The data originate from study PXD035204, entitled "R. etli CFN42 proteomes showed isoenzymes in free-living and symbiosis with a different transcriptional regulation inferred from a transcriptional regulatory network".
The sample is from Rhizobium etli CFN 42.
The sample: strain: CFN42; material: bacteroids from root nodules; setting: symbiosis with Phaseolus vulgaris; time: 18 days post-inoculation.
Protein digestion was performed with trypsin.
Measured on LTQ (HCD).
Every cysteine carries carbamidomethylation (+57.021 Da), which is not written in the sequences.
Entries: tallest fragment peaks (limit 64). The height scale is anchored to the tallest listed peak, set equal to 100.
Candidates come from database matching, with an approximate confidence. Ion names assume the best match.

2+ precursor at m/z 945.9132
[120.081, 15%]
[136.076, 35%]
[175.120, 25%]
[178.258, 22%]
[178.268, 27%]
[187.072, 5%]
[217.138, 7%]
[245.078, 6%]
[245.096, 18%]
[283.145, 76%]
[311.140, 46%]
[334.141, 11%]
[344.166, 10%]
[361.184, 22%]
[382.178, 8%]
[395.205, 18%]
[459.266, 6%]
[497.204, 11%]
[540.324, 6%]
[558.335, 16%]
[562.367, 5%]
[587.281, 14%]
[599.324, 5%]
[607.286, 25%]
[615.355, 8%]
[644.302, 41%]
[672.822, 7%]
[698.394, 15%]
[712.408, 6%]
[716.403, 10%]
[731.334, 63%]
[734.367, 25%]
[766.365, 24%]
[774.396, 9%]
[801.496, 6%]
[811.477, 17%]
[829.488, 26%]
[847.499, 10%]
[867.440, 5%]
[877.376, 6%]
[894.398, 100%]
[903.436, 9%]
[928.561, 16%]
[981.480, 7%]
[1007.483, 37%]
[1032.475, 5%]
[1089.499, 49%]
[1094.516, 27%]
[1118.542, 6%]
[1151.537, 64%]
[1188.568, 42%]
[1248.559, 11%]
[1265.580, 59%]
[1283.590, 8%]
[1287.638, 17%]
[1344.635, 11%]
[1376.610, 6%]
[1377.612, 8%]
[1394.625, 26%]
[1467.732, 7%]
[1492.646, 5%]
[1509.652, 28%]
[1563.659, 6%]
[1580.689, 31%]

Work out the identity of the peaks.
y1	175.120
y3	361.184
y5	587.281
y6	644.302
y7	731.334
y8	894.398
y9	1007.483
y10	1094.516
y11	1151.537
y12	1265.580
y13	1394.625
y14	1509.652
y15	1580.689
b2	311.140
b3	382.178
b4	497.204
y8-NH3	877.376
y12-NH3	1248.559
y13-H2O	1376.610
y15-NH3	1563.659
a2	283.145
AD internal	187.072
DE internal	245.078
FAD internal	334.141
F immonium	120.081
Y immonium	136.076
y13-H2O isotope	1377.612

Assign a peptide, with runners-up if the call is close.
YFADENGSIYSGPEGER
Estimated probability: 99%
Further peaks fit a co-eluting peptide: VTTEDPEHNFIPDYGR/2 at m/z 945.44, with y3 395.205, y5 607.286, y7 867.440, y8 981.480, y9 1118.542, b11 1283.590, y11 1344.635